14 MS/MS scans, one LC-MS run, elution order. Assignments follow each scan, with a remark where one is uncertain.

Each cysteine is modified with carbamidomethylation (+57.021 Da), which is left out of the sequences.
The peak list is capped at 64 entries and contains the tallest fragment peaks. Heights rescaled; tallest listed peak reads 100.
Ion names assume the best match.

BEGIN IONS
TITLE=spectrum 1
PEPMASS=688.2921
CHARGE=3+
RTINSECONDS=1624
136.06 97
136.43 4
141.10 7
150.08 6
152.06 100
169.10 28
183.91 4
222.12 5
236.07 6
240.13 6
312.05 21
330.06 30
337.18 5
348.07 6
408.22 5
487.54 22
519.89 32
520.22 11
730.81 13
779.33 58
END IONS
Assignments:
- 141.10: a(2)
- 169.10: b(2)
- 222.12: b(3)-H2O
- 240.13: b(3)
- 337.18: b(4)
- 408.22: b(5)
- 730.81: y(14)-H3PO4++
- 779.33: y(15)-H3PO4++
Best candidate: APAPAPPPSGSTSCGDRDS(ph)R
Reliability: doubtful
Other candidates: APAPAPPPSGSTS(ph)CGDRDSR (doubtful); APAPAPPPS(ph)GSTSCGDRDSR (doubtful); APAPAPPPSGS(ph)TSCGDRDSR (doubtful)
Precursor neutral mass: 2061.854 Da

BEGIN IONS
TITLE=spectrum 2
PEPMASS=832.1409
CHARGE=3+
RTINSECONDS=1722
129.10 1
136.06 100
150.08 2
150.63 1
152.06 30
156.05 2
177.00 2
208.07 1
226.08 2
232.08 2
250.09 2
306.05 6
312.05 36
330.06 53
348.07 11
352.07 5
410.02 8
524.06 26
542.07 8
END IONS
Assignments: no ion series assigned
Best candidate: not identified
Precursor neutral mass: 2493.401 Da

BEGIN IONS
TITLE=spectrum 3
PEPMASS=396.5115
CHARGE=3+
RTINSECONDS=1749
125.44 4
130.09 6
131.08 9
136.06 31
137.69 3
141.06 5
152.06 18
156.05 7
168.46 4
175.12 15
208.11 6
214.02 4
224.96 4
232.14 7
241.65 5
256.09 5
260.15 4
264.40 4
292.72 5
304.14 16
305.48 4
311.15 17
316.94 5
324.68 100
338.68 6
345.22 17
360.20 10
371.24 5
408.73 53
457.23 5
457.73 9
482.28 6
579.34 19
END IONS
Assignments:
- 131.08: a(2)
- 141.06: b(2)-H2O
- 175.12: y(1)
- 232.14: y(2)
- 241.65: y(4)++
- 256.09: b(3)-H2O
- 305.48: y(8)+++
- 324.68: y(6)-H3PO4++
- 345.22: y(3)
- 360.20: y(7)-H3PO4++
- 408.73: y(8)-H3PO4++
- 482.28: y(4)
- 579.34: y(5)
Best candidate: ASDPAS(ph)PHIGR
Reliability: confident
Mods: phosphorylation on S6 | Calculated monoisotopic mass: 1186.5132 Da | Precursor error: -0.4 ppm | Backbone bonds with an ion: 6 of 10 | Precursor neutral mass: 1186.513 Da

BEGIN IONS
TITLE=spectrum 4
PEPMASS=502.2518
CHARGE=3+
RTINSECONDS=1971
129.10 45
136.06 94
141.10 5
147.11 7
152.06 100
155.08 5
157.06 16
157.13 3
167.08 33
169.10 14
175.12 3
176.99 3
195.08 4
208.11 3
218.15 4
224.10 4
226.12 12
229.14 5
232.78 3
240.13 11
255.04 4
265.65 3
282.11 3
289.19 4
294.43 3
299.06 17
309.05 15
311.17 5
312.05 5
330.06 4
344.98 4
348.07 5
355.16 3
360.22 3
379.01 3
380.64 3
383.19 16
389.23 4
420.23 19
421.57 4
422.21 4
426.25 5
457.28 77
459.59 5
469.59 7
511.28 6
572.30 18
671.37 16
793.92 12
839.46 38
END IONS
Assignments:
- 129.10: y(1)-H2O
- 147.11: y(1)
- 157.06: b(2)-H3PO4
- 218.15: y(2)
- 229.14: y(5)++
- 240.13: int(PAA)
- 255.04: b(2)
- 289.19: y(3)
- 311.17: int(PAAA)
- 355.16: int(DPAA)
- 360.22: y(4)
- 383.19: int(PAVD)
- 420.23: y(9)++
- 457.28: y(5)
- 469.59: parent-H3PO4+++
- 572.30: y(6)
- 671.37: y(7)
- 839.46: y(9)
Best candidate: SS(ph)PSVKPAVDPAAAK
Reliability: leaning
Other candidates: S(ph)SPSVKPAVDPAAAK (doubtful)
Precursor neutral mass: 1503.734 Da

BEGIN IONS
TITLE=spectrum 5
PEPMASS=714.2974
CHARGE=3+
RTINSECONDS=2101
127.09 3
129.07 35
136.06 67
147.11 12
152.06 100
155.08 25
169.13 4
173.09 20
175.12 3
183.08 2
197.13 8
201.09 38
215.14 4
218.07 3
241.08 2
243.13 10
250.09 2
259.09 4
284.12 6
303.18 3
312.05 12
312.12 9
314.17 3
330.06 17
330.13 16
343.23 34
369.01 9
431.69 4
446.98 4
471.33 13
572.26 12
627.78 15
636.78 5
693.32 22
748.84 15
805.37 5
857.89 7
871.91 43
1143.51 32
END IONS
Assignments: no ion series assigned
Best candidate: unidentified
Precursor neutral mass: 2139.870 Da

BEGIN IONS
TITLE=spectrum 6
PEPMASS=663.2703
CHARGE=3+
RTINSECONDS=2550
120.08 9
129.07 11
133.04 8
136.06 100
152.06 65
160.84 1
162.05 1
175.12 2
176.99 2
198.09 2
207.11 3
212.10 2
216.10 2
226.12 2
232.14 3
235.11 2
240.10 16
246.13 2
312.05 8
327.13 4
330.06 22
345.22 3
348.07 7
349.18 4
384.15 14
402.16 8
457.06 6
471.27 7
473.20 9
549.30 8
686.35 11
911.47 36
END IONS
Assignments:
- 133.04: imm(C(cam))
- 175.12: y(1)
- 198.09: int(SGA-H2O)
- 216.10: int(SGA)
- 226.12: int(PGA)
- 232.14: y(2)
- 240.10: b(2)-H2O
- 327.13: b(3)-H2O
- 345.22: y(3)
- 384.15: b(4)-H2O
- 402.16: b(4)
- 471.27: y(5)-H3PO4
- 473.20: b(5)
- 686.35: y(7)-H3PO4
- 911.47: y(10)-H3PO4
Best candidate: (ac)-SQSGAVSCCPGATNGS(ph)LGR
Reliability: leaning
Other candidates: (ac)-SQSGAVSCCPGAT(ph)NGSLGR (doubtful)
Precursor neutral mass: 1986.789 Da

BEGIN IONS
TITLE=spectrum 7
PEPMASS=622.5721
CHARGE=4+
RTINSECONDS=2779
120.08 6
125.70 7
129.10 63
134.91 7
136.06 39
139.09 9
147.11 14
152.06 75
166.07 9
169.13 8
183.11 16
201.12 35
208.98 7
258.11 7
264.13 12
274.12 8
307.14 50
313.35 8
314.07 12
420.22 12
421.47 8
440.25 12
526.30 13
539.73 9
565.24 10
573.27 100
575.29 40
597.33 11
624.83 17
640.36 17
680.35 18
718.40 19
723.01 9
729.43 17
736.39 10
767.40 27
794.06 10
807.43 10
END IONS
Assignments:
- 129.10: y(1)-H2O
- 147.11: y(1)
- 201.12: a(2)
- 258.11: int(GAE)
- 307.14: y(2)
- 420.22: y(3)
- 526.30: y(9)-H3PO4++
- 575.29: y(9)++
- 624.83: y(10)++
- 640.36: b(6)
- 680.35: b(7)-NH3
- 718.40: y(13)-H3PO4++
- 729.43: y(6)
- 736.39: b(8)-H2O
- 767.40: y(13)++
- 807.43: b(9)-H2O
Best candidate: EVSKPVGGAEGVEVPRS(ph)PVLLCK
Reliability: fairly confident
Mods: phosphorylation on S17 | Calculated monoisotopic mass: 2486.2604 Da | Precursor error: -0.4 ppm | Backbone bonds with an ion: 8 of 22 | Precursor neutral mass: 2486.259 Da

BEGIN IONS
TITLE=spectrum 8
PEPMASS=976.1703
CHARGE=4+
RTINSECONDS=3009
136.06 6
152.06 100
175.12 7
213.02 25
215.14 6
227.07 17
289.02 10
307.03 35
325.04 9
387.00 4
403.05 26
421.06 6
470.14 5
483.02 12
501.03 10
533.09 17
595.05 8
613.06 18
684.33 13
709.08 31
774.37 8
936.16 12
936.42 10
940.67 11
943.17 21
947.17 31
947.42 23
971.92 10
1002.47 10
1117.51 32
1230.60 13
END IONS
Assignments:
- 175.12: y(1)
- 215.14: a(2)
- 684.33: y(11)++
- 774.37: y(6)
- 971.92: parent-NH3++++
- 1002.47: y(8)
- 1117.51: y(9)
- 1230.60: y(10)
Best candidate: ELNS(ph)NHDGADETSEKEQQEAIEHIDEVQNEIDR
Reliability: doubtful
Other candidates: ELNSNHDGADETS(ph)EKEQQEAIEHIDEVQNEIDR (doubtful); ELNSNHDGADET(ph)SEKEQQEAIEHIDEVQNEIDR (doubtful)
Precursor neutral mass: 3900.652 Da

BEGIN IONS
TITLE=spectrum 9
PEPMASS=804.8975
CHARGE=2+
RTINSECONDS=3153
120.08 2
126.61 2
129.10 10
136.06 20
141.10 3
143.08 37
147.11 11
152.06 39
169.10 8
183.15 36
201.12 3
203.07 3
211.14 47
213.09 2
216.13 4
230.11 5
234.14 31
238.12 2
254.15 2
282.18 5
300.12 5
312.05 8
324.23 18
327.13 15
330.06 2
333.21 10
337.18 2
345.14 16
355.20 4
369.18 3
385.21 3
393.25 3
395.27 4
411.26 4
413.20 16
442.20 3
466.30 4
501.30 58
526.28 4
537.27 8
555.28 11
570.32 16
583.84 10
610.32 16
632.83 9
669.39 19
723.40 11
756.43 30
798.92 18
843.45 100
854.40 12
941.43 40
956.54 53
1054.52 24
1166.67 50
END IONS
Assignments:
- 129.10: y(1)-H2O
- 141.10: int(PA-CO)
- 143.08: b(2)
- 147.11: y(1)
- 169.10: int(PA)
- 183.15: int(PL-CO)
- 201.12: int(LS)
- 203.07: int(SD)
- 211.14: int(PL)
- 213.09: int(DP)
- 216.13: y(2)-H2O
- 230.11: b(3)
- 234.14: y(2)
- 300.12: int(SDP)
- 324.23: int(PLL)
- 327.13: b(4)-H2O
- 333.21: y(3)
- 345.14: b(4)
- 355.20: int(PAVS)
- 411.26: int(PLLS)
- 413.20: int(SDPL)
- 442.20: b(5)
- 501.30: y(5)
- 537.27: b(6)-H2O
- 555.28: b(6)
- 570.32: y(6)-H3PO4
- 583.84: y(12)-H3PO4++
- 632.83: y(12)++
- 669.39: y(7)-H3PO4
- 756.43: y(8)-H3PO4
- 843.45: y(9)-H3PO4
- 854.40: y(8)
- 941.43: y(9)
- 956.54: y(10)-H3PO4
- 1054.52: y(10)
- 1166.67: y(12)-H3PO4
Best candidate: AASDPLLSSVS(ph)PAVSK
Reliability: confident
Mods: phosphorylation on S11 | Calculated monoisotopic mass: 1607.7808 Da | Precursor error: -0.2 ppm | Backbone bonds with an ion: 11 of 15 | Precursor neutral mass: 1607.780 Da

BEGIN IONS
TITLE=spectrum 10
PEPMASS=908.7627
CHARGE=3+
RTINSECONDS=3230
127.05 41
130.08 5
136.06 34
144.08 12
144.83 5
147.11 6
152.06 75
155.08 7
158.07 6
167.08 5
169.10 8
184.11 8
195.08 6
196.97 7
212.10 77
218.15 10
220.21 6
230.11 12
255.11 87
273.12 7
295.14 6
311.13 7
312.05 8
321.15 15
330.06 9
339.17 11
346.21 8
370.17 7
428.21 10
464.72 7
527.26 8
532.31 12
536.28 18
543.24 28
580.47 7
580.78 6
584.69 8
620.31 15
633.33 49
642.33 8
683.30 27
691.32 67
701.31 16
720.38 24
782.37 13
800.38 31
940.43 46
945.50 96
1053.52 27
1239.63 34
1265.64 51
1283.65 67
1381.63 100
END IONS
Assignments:
- 167.08: b(2)-H3PO4
- 527.26: y(8)++
- 543.24: b(8)-H2O++
- 633.33: y(5)
- 940.43: y(7)
- 1053.52: y(8)
Best candidate: S(ph)PREYYVQQEVIVLFCETVER
Reliability: leaning
Other candidates: SPREYY(ph)VQQEVIVLFCETVER (doubtful)
Precursor neutral mass: 2723.266 Da

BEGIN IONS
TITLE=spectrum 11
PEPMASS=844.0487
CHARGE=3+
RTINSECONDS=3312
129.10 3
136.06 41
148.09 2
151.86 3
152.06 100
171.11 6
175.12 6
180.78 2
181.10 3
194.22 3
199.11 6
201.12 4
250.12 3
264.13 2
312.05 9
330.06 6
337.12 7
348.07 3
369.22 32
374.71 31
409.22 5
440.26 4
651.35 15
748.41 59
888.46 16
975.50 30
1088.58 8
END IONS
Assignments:
- 171.11: a(2)
- 175.12: y(1)
- 181.10: b(2)-H2O
- 199.11: b(2)
- 201.12: int(LS)
- 369.22: y(3)
- 374.71: y(7)++
- 409.22: y(8)-H3PO4++
- 440.26: y(4)
- 651.35: y(6)
- 748.41: y(7)
- 888.46: y(9)-H3PO4
- 975.50: y(10)-H3PO4
- 1088.58: y(11)-H3PO4
Best candidate: TPPDTTFPEPTCLSAS(ph)PPNAPPR
Reliability: fairly confident
Mods: phosphorylation on S16 | Calculated monoisotopic mass: 2529.1247 Da | Precursor error: -0.2 ppm | Backbone bonds with an ion: 6 of 22 | Precursor neutral mass: 2529.124 Da

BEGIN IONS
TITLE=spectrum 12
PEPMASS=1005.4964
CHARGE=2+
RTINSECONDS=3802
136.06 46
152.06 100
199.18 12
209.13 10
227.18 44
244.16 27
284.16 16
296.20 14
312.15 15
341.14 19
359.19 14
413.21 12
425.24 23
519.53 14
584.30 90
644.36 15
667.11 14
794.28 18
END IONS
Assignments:
- 199.18: a(2)
- 227.18: b(2)
- 244.16: y(2)
- 341.14: int(PQD)
- 359.19: y(3)
- 425.24: b(4)-H2O
- 584.30: y(5)
Best candidate: ILESITVSSLMAT(ph)PQDPK
Reliability: doubtful
Other candidates: ILESITVSS(ph)LMATPQDPK (doubtful); ILESITVS(ph)SLMATPQDPK (doubtful); ILESIT(ph)VSSLMATPQDPK (doubtful)
Precursor neutral mass: 2008.978 Da

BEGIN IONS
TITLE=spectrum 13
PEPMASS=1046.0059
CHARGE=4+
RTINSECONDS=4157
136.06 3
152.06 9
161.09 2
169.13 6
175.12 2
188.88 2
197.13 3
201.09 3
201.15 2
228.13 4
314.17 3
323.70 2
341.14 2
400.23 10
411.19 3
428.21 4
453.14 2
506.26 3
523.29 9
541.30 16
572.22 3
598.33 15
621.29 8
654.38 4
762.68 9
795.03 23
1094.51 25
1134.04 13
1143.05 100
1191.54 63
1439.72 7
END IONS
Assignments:
- 169.13: int(PV-CO)
- 175.12: y(1)
- 197.13: int(PV)
- 201.09: b(2)
- 228.13: int(LN)
- 314.17: b(3)
- 400.23: y(3)
- 411.19: b(4)-NH3
- 428.21: b(4)
- 506.26: int(PPPVD)
- 523.29: b(5)-H2O
- 541.30: b(5)
- 598.33: y(5)
- 621.29: int(PPPVDD)
- 654.38: b(6)
- 762.68: y(20)+++
- 795.03: y(21)+++
- 1143.05: y(21)-H3PO4++
Best candidate: EALNIIGDISTSTVSTPVPPPVDDTWLQSASSHS(ph)PTPQR
Reliability: tentative
Other candidates: EALNIIGDISTSTVSTPVPPPVDDTWLQSASS(ph)HSPTPQR (doubtful); EALNIIGDISTSTVSTPVPPPVDDTWLQSAS(ph)SHSPTPQR (doubtful); EALNIIGDISTSTVSTPVPPPVDDTWLQS(ph)ASSHSPTPQR (doubtful)
Precursor neutral mass: 4179.994 Da

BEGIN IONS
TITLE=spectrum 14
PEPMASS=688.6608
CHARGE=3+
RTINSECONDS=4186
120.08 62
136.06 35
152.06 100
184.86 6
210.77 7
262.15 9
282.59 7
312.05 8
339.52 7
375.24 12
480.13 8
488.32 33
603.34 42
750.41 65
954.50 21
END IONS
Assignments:
- 120.08: imm(F)
- 262.15: y(2)
- 375.24: y(3)
- 488.32: y(4)
- 603.34: y(5)
- 750.41: y(6)
- 954.50: y(8)
Best candidate: KIS(ph)ADTIGDEGFFDLLSR
Reliability: tentative
Other candidates: KISADT(ph)IGDEGFFDLLSR (tentative)
Precursor neutral mass: 2062.961 Da

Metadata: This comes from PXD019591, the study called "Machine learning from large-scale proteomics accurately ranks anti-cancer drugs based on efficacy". Organism(s): Homo sapiens. The sample: material: cancer cell line. The enzyme used for digestion was trypsin. Instrument = Q Exactive Plus.